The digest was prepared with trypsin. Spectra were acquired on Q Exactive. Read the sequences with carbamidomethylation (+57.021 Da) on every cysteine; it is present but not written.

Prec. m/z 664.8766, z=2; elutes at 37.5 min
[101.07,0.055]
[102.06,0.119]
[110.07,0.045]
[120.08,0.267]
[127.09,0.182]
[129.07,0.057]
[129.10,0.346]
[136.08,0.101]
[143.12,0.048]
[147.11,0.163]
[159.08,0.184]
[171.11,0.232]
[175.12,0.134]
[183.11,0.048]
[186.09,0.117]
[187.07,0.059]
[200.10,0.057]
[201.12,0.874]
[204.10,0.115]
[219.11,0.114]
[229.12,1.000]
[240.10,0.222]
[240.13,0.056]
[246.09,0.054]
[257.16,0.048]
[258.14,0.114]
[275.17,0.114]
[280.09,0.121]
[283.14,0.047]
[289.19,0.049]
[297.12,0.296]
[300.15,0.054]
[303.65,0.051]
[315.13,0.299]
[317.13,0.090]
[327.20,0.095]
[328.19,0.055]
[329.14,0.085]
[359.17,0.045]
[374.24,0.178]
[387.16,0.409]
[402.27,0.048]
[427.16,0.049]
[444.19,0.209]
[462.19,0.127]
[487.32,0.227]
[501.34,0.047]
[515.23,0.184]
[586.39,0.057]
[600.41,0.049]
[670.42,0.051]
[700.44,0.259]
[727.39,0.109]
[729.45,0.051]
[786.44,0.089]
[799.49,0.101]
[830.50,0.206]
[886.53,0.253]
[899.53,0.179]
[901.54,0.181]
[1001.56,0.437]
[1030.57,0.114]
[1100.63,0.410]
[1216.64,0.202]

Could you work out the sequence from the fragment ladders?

The neutral mass is 1327.739 Da for the 2+ precursor at m/z 664.8766.

y series, C-terminal end first, starting from the mass of water plus a proton (19.018):
y1 147.11: +128.09 = K
y2 275.17: +128.06 = Q
y3 374.24: +99.07 = V
y4 487.32: +113.08 = L/I
y5 586.39: +99.07 = V
y6 700.44: +114.05 = N
y7 799.49: +99.05 = V
y8 886.53: +87.04 = S
y9 1001.56: +115.03 = D
y10 1100.63: +99.07 = V
What remains between the final y ion and the whole peptide (MH+)? 228.12 = a gap (could be D + L/I, or E + V, in either order)

The b ions, taken from the N-terminus, build up from a proton (1.007):
b2 229.12: +228.11 = a gap (could be D + L/I, or E + V, or M + P, in either order)
b3 328.19: +99.07 = V

These singly charged ions give only part of the sequence: <228.11>VDSVNVLVQK. L is written for L/I.

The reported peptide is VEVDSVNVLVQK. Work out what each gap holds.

Gap 228.11 -> VE (228.111)
Total: 1327.735 Da calculated, 1327.739 Da from the precursor.

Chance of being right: 99%
Peak annotations:
mz,ion
101.07,imm Q
102.06,imm E
129.10,y1-H2O
147.11,y1
201.12,a2
229.12,b2
257.16,y2-H2O
258.14,y2-NH3
275.17,y2
327.20,int NVL
328.19,b3
374.24,y3
487.32,y4
586.39,y5
700.44,y6
799.49,y7
886.53,y8
1001.56,y9
1100.63,y10
Probable second peptide in the scan: IGEEATEVVLAAK (2+, m/z 665.37): b2 171.11, y3 289.19, b3 300.15, y4 402.27, y5 501.34, y7 729.45, y8 830.50, y9 901.54, y12 1216.64